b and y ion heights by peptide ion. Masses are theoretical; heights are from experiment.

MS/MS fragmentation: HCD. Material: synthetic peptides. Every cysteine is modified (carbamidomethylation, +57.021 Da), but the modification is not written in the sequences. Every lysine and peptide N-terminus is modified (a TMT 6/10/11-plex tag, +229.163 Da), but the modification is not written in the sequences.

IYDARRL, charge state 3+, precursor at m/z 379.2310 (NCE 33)
mz=258.1743 int=100 = y4++
mz=288.2030 int=2 = y2+
mz=343.2543 int=13 = b1+
mz=397.2194 int=2 = y6++
mz=506.3176 int=5 = b2+
mz=621.3445 int=31 = b3+

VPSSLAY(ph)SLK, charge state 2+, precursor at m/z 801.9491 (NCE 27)
mz=329.2386 int=100 = b1+
mz=376.2757 int=12 = y1+
mz=426.2914 int=1 = b2+
mz=489.3598 int=2 = y2+
mz=513.3234 int=3 = b3+
mz=576.3918 int=4 = y3+
mz=600.3555 int=3 = b4+
mz=637.8334 int=16 = y9++
mz=713.4395 int=3 = b5+
mz=819.4215 int=3 = y4+
mz=890.4586 int=4 = y5+
mz=1090.5747 int=2 = y7+
mz=1227.6223 int=2 = b9+
mz=1274.6595 int=33 = y9+

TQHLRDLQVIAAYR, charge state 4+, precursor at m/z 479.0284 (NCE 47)
mz=175.1190 int=73 = y1+
mz=289.1784 int=4 = b5+++
mz=298.6713 int=16 = b3++
mz=327.5207 int=29 = b6+++
mz=331.2179 int=18 = b1+
mz=338.1823 int=12 = y2+
mz=355.2133 int=5 = b4++
mz=407.9016 int=1 = b8+++
mz=409.2194 int=22 = y3+
mz=433.2639 int=13 = b5++
mz=459.2765 int=28 = b2+
mz=480.2565 int=68 = y4+
mz=490.7774 int=100 = b6++
mz=547.3194 int=16 = b7++
mz=593.3406 int=20 = y5+
mz=596.3354 int=17 = b3+
mz=602.8435 int=3 = y10++
mz=611.3487 int=18 = b8++
mz=692.4090 int=3 = y6+
mz=709.4194 int=4 = b4+
mz=980.5475 int=2 = b6+
mz=1093.6316 int=2 = b7+